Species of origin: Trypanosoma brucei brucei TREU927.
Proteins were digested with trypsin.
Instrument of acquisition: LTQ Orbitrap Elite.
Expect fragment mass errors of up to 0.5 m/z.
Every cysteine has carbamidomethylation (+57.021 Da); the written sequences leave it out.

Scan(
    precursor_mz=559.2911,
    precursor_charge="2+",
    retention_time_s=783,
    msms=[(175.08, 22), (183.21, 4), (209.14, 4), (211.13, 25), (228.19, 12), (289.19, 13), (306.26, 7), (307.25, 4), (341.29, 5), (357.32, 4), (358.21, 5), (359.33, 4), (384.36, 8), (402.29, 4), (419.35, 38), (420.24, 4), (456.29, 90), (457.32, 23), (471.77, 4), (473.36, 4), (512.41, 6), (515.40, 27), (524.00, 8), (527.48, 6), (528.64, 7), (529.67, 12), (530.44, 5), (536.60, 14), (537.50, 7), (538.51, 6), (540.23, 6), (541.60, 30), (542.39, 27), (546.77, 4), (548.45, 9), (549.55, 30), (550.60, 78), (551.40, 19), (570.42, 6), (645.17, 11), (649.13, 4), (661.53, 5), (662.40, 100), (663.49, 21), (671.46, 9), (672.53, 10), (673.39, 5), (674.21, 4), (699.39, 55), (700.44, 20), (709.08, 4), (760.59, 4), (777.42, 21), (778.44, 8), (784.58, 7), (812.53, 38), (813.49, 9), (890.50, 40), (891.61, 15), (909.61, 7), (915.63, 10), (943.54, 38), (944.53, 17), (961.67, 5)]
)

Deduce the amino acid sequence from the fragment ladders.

The uncharged mass of the precursor at m/z 559.2911 (2+) is 1116.568 Da.

The y ions, taken from the C-terminus, build up from water plus a proton (19.018):
y1 175.08: +156.06 = R
y2 306.26: +131.18 = M
y3 419.35: +113.09 = L/I
y4 548.45: +129.10 = E
y5 662.40: +113.95 = N
y6 777.42: +115.02 = D
y7 890.50: +113.08 = L/I
Whole peptide (MH+) minus the last y ion: 227.07 = a gap (could be A + R, or K/Q + V, or L/I + N, in either order)

b ladder, starting at 1.007 for a proton, read from the N-terminus:
b2 228.19: +227.18 = a gap (could be A + R, or K/Q + V, or L/I + N, in either order)
b3 341.29: +113.10 = L/I
b4 456.29: +115.00 = D
b5 570.42: +114.13 = N
b6 699.39: +128.97 = E
b7 812.53: +113.14 = L/I
b8 943.54: +131.01 = M
Gap between the last b ion and the whole peptide (MH+, less water): 156.02 = R

Result: (227.18 Da)LDNELMR, incomplete where a mass is shown. Leu and Ile weigh the same, so both are written L.

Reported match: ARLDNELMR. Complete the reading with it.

- AR: calculated 227.138, observed 227.18
Calculated mass 1116.571 Da; observed 1116.568 Da.

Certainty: almost certain
Fragment ions: 662.40 (y5), 456.29 (b4), 550.60 (precursor-H2O++), 699.39 (b6), 890.50 (y7), 812.53 (b7), 419.35 (y3), 943.54 (b8), 211.13 (b2-NH3), 457.32 (b4 iso1), 175.08 (y1), 663.49 (y5 iso1), 777.42 (y6), 700.44 (b6 iso1), 944.53 (b8 iso1), 891.61 (y7 iso1), 289.19 (y2-NH3), 228.19 (b2), 548.45 (y4), 813.49 (b7 iso1), 524.00 (y8++), 778.44 (y6 iso1), 784.58 (a7), 306.26 (y2), 570.42 (b5), 341.29 (b3), 402.29 (y3-NH3), 420.24 (y3 iso1)